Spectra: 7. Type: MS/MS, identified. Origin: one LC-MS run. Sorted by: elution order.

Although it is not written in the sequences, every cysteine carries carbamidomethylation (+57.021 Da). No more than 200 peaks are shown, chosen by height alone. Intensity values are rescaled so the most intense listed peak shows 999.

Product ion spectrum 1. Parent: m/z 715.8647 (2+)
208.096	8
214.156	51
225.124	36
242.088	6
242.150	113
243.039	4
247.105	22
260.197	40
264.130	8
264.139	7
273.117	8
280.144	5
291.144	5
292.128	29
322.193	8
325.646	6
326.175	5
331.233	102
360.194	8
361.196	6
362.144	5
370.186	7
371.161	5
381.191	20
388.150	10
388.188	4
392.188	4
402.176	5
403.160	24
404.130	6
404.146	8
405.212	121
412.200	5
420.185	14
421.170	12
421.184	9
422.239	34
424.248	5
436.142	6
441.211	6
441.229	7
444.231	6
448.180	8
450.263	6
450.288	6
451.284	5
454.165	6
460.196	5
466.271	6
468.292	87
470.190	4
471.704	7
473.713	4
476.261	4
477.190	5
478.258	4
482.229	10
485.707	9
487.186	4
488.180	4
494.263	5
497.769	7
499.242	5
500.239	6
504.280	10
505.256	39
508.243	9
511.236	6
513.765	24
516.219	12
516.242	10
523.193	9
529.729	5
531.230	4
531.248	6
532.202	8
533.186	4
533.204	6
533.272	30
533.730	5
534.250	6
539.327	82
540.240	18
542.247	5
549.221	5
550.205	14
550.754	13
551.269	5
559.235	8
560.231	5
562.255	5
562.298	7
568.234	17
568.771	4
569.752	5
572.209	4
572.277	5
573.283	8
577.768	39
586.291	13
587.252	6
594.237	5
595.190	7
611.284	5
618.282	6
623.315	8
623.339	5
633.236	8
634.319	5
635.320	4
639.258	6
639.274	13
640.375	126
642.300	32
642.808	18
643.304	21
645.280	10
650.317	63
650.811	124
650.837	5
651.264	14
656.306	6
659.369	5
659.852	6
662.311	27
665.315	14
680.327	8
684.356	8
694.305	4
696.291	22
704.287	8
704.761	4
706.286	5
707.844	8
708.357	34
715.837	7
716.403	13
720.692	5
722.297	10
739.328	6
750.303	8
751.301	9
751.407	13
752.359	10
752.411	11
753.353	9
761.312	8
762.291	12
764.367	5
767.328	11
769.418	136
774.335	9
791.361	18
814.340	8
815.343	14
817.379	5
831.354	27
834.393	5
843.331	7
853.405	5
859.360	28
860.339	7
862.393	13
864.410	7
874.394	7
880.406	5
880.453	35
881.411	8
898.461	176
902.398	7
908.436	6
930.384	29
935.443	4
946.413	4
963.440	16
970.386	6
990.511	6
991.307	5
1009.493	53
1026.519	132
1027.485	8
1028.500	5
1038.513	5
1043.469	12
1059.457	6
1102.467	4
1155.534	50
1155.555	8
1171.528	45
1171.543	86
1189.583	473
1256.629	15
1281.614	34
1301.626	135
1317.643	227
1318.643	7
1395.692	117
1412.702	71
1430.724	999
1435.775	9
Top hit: IQYQEETAHALK
Certainty: near certain
Other candidates: none
Peak identities: 214.16 = a2, 225.12 = b2-NH3, 242.15 = b2, 260.20 = y2, 292.13 = internal QY, 331.23 = y3, 388.19 = b3-NH3, 403.16 = internal YQE-H2O, 405.21 = b3, 420.19 = internal QYQ, 421.17 = internal YQE, 421.18 = internal QYQ 13C, 468.29 = y4, 505.26 = y9-NH3++, 513.77 = y9++, 516.24 = b4-NH3, 533.27 = b4, 539.33 = y5, 550.75 = b9++, 586.29 = y10-H2O++, 634.32 = a5, 635.32 = a5 13C, 640.38 = y6, 645.28 = b5-NH3, 650.32 = y11-H2O++, 650.81 = y11-NH3++, 662.31 = b5, 751.41 = y7-H2O, 752.41 = y7-H2O 13C, 769.42 = y7, 774.34 = b6-NH3, 791.36 = b6, 874.39 = b7-H2O, 880.45 = y8-H2O, 898.46 = y8, 935.44 = a8, 946.41 = b8-NH3, 963.44 = b8, 1009.49 = y9-NH3, 1026.52 = y9, 1171.54 = b10, 1189.58 = y10, 1317.64 = y11, 1318.64 = y11 13C, 1430.72 = parent

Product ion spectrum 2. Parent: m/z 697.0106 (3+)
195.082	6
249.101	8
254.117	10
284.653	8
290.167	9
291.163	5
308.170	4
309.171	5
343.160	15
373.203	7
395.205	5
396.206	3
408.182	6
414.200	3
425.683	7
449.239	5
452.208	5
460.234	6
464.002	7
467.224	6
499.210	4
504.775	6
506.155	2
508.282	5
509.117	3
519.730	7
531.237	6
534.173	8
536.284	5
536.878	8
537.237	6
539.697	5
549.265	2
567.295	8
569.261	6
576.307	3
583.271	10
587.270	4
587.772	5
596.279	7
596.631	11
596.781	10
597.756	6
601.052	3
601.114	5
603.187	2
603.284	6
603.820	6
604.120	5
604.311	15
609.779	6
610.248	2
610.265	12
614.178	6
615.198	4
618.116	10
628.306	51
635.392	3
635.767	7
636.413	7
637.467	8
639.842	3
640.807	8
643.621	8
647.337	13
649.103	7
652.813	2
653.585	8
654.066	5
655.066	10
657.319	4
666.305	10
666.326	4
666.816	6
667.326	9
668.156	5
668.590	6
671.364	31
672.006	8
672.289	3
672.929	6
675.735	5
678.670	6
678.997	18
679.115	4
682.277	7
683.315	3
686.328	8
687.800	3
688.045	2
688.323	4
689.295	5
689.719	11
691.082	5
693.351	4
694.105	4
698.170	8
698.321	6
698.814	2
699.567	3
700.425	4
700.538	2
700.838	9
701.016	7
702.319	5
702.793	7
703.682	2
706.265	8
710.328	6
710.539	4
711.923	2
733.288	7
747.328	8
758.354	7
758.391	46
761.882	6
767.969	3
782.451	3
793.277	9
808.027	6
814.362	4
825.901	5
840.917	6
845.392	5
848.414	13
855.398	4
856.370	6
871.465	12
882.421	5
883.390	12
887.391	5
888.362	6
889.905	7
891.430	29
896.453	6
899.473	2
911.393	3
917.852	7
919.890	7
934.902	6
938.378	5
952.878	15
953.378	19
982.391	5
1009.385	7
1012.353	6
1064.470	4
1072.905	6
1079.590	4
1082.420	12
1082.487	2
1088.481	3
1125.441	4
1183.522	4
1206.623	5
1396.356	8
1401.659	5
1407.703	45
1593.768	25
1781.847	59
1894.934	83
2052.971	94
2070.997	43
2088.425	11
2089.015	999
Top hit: GHLSTADNSPTHLSPVYHR
Certainty: near certain
Other candidates: none
Peak identities: 308.17 = b3, 395.21 = b4, 396.21 = b4 13C, 504.78 = y8++, 536.28 = internal PTHLS, 603.82 = y10++, 609.78 = b12++, 647.34 = y11++, 657.32 = b13-H2O++, 666.33 = b13++, 671.36 = y5, 758.35 = b15++, 758.39 = y6, 855.40 = a9, 882.42 = y16-H2O++, 883.39 = b9, 891.43 = y16++, 1064.47 = b11-NH3, 1206.62 = y10, 1407.70 = y12, 1593.77 = y14, 1781.85 = y16, 1894.93 = y17, 2089.02 = parent

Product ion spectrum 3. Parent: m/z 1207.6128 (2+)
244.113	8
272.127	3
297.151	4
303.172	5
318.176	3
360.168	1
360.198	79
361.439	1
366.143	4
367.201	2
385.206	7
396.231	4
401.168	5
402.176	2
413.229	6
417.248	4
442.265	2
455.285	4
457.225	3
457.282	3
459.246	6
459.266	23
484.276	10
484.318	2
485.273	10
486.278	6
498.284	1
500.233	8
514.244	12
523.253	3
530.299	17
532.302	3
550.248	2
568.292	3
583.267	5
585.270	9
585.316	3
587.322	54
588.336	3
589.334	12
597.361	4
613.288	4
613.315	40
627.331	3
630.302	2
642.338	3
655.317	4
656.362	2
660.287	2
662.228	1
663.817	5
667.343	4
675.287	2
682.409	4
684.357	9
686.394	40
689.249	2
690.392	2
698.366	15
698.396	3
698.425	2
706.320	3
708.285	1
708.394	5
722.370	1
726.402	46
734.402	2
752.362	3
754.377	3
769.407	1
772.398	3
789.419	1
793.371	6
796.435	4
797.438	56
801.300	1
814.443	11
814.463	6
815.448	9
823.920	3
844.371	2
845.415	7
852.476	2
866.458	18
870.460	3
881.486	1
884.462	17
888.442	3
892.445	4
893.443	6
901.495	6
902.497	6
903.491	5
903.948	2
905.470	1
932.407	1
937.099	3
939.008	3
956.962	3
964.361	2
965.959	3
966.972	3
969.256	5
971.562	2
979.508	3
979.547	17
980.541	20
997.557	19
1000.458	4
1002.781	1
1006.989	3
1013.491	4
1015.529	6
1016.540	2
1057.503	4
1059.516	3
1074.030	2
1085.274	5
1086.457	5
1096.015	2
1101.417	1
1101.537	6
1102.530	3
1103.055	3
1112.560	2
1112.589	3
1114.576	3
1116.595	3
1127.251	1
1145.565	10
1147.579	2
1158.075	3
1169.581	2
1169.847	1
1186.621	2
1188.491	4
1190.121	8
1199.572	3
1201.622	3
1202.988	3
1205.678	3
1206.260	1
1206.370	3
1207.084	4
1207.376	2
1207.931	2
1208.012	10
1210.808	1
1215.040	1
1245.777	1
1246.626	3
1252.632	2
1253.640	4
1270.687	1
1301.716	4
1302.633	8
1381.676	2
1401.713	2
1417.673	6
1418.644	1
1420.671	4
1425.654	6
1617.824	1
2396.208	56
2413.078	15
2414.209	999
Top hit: VLGDVEIASLDGTENSQVGAVGGAR
Certainty: very likely
Other candidates: none
Peak identities: 303.17 = y3, 360.20 = y4, 367.20 = b4-H2O, 385.21 = b4, 401.17 = internal GDVE, 457.23 = internal DVEI, 459.27 = y5, 484.28 = b5, 530.30 = y6, 587.32 = y7, 613.32 = b6, 686.39 = y8, 708.39 = b7-H2O, 726.40 = b7, 797.44 = b8, 814.44 = y9, 815.45 = y9 13C, 866.46 = b9-H2O, 884.46 = b9, 892.45 = y19-H2O++, 901.50 = y10, 902.50 = y10 13C, 956.96 = y20-H2O++, 965.96 = y20++, 979.55 = b10-H2O, 997.56 = b10, 1006.99 = y21-NH3++, 1015.53 = y11, 1016.54 = y11 13C, 1101.54 = y23++, 1112.59 = b11, 1158.08 = y24++, 1169.58 = b12, 1252.63 = b13-H2O, 1302.63 = y14, 1381.68 = b14-H2O, 1417.67 = y15, 2414.21 = parent

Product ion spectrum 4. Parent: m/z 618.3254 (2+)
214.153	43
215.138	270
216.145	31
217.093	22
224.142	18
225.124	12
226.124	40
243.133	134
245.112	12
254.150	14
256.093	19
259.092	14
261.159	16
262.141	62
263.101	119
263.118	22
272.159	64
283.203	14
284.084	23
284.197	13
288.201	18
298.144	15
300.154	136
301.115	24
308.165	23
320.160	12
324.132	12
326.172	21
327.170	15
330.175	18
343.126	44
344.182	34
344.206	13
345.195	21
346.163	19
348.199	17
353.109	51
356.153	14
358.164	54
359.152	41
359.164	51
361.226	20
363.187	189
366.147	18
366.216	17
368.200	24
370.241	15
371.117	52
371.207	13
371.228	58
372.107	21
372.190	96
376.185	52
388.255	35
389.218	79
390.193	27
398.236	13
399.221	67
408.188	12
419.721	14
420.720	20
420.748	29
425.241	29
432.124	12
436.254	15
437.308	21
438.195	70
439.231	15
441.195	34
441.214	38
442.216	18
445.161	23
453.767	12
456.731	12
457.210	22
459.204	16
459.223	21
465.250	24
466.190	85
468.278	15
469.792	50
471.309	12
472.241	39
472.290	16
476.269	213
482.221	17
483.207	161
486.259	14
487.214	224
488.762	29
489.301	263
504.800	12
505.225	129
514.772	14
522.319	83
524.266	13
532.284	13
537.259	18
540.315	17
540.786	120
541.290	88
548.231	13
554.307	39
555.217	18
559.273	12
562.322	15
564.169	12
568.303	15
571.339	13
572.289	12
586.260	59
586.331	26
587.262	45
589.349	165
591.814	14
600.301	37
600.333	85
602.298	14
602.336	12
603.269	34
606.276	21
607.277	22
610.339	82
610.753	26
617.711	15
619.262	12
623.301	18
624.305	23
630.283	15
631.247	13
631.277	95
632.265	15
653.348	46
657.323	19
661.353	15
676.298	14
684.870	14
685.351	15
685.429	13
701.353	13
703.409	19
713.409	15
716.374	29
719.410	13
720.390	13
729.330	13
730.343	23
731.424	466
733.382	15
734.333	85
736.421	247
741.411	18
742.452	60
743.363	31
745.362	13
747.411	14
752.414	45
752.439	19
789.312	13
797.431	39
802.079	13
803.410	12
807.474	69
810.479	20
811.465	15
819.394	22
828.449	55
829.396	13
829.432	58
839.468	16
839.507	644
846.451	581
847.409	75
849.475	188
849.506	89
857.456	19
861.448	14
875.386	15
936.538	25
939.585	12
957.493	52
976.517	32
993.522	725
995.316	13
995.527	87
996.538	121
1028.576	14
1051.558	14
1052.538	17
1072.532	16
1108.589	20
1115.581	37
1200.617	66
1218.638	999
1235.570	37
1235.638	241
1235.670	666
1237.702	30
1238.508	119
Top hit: EIFDLETQIK
Certainty: near certain
Other candidates: none
Peak identities: 215.14 = a2, 225.12 = b2-H2O, 243.13 = b2, 326.17 = internal LET-H2O, 344.18 = internal LET, 359.15 = internal ETQ, 366.22 = y6++, 370.24 = y3-H2O, 371.23 = y3-NH3, 372.19 = b3-H2O, 376.19 = internal IFD, 388.26 = y3, 459.20 = internal DLET, 472.24 = internal LETQ, 487.21 = b4-H2O, 489.30 = y4, 505.23 = b4, 600.30 = b5-H2O, 600.33 = y5-H2O, 713.41 = y6-H2O, 731.42 = y6, 828.45 = y7-H2O, 829.43 = y7-NH3, 846.45 = y7, 993.52 = y8, 1235.64 = parent
Probably mixed in: QGDSLFIITDK, 2+, precursor 618.83. Ions: 262.14 = y2, 301.12 = b3, 363.19 = y3, 476.27 = y4, 589.35 = y5, 736.42 = y6, 849.51 = y7, 936.54 = y8, 1051.56 = y9, 1108.59 = y10

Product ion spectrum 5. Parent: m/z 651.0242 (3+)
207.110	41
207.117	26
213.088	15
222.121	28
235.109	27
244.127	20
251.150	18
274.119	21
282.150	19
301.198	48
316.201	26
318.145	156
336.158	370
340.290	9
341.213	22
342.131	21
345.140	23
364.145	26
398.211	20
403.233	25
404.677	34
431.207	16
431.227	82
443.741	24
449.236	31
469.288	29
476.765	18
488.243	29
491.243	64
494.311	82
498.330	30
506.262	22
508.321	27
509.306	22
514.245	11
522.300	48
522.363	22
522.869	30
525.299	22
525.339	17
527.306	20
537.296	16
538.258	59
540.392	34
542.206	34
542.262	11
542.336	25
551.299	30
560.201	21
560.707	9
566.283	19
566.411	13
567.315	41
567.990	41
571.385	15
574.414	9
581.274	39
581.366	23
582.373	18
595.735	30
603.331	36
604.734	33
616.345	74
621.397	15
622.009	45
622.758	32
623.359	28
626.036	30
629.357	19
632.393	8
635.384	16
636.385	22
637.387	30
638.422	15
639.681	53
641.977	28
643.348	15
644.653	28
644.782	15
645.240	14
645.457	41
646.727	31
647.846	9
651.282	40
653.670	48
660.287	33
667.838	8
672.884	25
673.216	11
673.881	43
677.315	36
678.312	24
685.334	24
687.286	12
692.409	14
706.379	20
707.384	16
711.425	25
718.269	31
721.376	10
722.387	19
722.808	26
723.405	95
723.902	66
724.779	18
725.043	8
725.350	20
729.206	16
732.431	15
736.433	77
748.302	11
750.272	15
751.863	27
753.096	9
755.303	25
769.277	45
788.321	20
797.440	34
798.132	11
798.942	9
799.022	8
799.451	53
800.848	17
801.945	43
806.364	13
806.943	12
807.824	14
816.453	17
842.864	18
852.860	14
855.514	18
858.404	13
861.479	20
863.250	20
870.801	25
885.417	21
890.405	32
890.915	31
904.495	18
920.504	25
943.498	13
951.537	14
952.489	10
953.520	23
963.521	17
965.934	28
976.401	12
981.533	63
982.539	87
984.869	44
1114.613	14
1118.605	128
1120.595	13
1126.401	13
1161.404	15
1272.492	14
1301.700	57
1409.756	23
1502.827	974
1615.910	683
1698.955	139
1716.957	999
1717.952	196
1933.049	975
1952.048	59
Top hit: SFTIGTLLHPSPASPIANK
Certainty: near certain
Other candidates: none
Peak identities: 207.11 = a2, 235.11 = b2, 244.13 = y2-NH3, 251.15 = internal LH, 318.15 = b3-H2O, 336.16 = b3, 431.23 = b4-H2O, 449.24 = b4, 476.77 = b9-H2O++, 488.24 = b5-H2O, 506.26 = b5, 525.30 = y5-NH3, 542.34 = y5, 551.30 = y11-NH3++, 616.35 = y12++, 629.36 = y6, 672.88 = y13++, 723.41 = y14++, 723.90 = y14++ 13C, 797.44 = y8, 799.45 = y16-H2O++, 963.52 = y10-H2O, 981.53 = y10, 1118.61 = y11, 1409.76 = b14, 1502.83 = y15, 1615.91 = y16, 1698.96 = y17-H2O, 1716.96 = y17, 1717.95 = y17 13C

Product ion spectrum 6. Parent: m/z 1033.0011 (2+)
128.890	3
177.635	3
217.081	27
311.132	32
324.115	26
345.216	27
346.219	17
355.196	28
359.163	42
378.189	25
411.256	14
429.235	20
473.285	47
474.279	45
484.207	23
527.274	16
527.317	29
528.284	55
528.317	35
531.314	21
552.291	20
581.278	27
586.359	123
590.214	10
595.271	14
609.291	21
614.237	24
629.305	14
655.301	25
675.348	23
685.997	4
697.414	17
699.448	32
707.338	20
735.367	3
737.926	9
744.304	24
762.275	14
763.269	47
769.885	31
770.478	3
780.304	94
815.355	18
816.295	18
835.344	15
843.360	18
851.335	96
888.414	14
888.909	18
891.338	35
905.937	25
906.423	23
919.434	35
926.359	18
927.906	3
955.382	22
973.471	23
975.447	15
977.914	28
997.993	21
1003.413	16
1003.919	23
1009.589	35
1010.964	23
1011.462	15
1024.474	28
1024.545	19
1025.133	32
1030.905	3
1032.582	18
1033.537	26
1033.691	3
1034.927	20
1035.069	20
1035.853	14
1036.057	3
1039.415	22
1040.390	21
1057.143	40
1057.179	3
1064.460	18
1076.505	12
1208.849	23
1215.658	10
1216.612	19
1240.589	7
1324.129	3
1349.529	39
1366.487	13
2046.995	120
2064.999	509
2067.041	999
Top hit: QTEEEYAGMQQALLQLGR
Certainty: very likely
Other candidates: none
Peak identities: 359.16 = b3, 473.29 = y4, 586.36 = y5, 699.45 = y6, 763.27 = b6-NH3, 770.48 = y7, 780.30 = b6, 851.34 = b7, 891.34 = b8-NH3, 1009.59 = y9-NH3, 1024.47 = parent-NH3++, 1039.42 = b9, 1349.53 = b12-NH3, 2065.00 = parent

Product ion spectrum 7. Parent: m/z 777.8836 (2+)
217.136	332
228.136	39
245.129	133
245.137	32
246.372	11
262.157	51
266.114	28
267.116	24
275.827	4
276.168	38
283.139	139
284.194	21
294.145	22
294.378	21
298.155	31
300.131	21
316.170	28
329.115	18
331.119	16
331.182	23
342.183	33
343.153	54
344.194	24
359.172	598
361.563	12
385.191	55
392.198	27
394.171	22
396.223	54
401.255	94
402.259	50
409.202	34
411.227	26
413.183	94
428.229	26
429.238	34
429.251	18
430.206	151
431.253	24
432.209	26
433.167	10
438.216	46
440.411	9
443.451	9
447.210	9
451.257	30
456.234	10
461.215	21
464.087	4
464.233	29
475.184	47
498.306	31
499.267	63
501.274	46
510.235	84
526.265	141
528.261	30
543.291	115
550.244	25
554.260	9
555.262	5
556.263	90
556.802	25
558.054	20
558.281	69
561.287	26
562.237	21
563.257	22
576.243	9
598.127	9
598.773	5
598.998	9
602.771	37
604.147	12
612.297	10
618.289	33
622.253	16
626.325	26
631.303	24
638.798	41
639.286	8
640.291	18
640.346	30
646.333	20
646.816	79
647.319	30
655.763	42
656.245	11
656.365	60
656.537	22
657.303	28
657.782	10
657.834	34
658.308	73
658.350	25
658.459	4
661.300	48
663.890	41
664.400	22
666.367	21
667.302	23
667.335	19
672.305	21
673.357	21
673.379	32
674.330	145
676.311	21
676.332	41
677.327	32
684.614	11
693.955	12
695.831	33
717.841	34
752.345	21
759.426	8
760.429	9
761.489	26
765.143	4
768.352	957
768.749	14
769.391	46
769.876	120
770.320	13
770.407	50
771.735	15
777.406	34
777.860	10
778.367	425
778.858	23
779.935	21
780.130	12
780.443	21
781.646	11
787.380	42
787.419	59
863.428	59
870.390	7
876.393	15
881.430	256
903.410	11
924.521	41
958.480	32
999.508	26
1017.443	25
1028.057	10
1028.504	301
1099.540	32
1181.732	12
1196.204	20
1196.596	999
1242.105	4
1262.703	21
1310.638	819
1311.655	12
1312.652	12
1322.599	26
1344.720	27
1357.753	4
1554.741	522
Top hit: MINPAFIPDDFFK
Certainty: near certain
Other candidates: none
Peak identities: 217.14 = a2, 245.13 = b2, 276.17 = y2-H2O, 283.14 = internal NPA, 331.18 = a3, 359.17 = b3, 396.22 = internal INPA, 429.25 = internal PAFI, 430.21 = internal NPAF, 432.21 = y7-H2O++, 438.22 = b4-H2O, 510.24 = b5-NH3, 646.33 = a6, 646.82 = y11-H2O++, 647.32 = y11-H2O++ 13C, 657.30 = b6-NH3, 674.33 = b6, 768.35 = y6, 769.39 = b7-H2O, 787.42 = b7, 863.43 = y7-H2O, 881.43 = y7, 1028.50 = y8, 1099.54 = y9, 1196.60 = y10, 1310.64 = y11

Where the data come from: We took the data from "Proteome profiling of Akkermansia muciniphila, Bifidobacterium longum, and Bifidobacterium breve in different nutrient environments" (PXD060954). The sample material stems from Akkermansia muciniphila ATCC BAA-835. Conditions of this sample: strain: ATCC BAA-835; treatment: monoculture; medium: BHI base medium; material: cell pellet; time: 24 h. The protease here was trypsin. The peptides were measured on timsTOF Pro.